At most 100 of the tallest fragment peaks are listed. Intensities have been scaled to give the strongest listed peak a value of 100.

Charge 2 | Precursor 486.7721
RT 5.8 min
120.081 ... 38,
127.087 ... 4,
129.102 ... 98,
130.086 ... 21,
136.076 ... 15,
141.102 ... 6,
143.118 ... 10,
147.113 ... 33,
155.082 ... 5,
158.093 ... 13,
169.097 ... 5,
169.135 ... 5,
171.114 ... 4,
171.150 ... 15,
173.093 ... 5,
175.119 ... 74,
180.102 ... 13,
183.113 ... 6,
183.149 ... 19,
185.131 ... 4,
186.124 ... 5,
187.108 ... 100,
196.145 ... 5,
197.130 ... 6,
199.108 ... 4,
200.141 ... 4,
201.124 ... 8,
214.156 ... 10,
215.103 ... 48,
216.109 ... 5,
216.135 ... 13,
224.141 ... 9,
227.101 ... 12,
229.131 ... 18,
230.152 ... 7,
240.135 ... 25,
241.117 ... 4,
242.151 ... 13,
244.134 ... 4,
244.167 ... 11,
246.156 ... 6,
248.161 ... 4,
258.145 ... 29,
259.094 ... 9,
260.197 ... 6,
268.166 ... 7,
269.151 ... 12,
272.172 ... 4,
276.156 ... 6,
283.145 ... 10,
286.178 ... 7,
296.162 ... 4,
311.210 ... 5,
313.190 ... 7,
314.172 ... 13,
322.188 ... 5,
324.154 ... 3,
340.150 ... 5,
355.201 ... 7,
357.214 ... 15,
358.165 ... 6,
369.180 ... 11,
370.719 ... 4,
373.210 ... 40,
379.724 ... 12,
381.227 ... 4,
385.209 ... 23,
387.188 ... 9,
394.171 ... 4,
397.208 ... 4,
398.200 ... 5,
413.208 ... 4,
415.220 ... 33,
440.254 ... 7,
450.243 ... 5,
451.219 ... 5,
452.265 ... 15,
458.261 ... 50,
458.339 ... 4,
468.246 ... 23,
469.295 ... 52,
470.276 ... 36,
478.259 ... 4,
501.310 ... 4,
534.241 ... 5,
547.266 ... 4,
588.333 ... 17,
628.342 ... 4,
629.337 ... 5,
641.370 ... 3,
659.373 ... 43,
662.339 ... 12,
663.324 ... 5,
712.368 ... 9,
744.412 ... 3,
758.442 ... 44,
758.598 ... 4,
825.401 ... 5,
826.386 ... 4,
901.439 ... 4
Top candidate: DVVASKPEK 0.99
Modifications: none | Molecular formula: C42H73N11O15 | Monoisotopic mass: 971.5288 Da | Share of listed intensity explained: 42% | Cleavages seen: 7 of 8 | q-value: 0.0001 | Precursor neutral mass: 971.530 Da
Peak assignments: [(147.11, "y1"), (276.16, "y2"), (373.21, "y3"), (501.31, "y4"), (588.33, "y5"), (659.37, "y6"), (758.44, "y7"), (379.72, "y7++"), (215.10, "b2"), (314.17, "b3"), (385.21, "b4"), (129.10, "y1-H2O"), (130.09, "y1-NH3"), (258.15, "y2-H2O"), (355.20, "y3-H2O"), (242.15, "y4-H2O++"), (370.72, "y7-H2O++"), (296.16, "b3-H2O"), (187.11, "a2"), (286.18, "a3"), (357.21, "a4"), (478.26, "precursor-NH3++"), (313.19, "internal-SKP")]

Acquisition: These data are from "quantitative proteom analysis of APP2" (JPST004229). Species: Arabidopsis thaliana. Cleavage enzyme: trypsin. Instrument and fragmentation method: Orbitrap Exploris 480, HCD.